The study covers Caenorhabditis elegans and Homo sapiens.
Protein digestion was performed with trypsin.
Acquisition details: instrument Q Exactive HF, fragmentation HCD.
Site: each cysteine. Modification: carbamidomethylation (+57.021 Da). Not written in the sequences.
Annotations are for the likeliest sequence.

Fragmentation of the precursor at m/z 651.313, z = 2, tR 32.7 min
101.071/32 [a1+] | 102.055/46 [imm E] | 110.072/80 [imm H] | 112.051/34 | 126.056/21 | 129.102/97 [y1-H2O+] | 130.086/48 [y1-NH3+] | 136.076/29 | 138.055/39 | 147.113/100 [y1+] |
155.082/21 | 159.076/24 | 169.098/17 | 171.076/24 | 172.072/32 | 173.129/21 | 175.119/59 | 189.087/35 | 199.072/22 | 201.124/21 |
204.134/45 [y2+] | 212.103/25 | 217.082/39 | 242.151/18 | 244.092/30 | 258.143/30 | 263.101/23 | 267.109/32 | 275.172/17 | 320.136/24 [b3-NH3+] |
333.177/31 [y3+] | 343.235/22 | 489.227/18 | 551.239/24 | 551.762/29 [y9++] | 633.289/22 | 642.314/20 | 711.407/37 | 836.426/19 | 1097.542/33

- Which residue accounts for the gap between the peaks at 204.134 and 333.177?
  A difference of 129.043 is observed; it matches glutamate (E), residue mass 129.043.

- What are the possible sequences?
  QAHEFLENEGK [firm, 99%]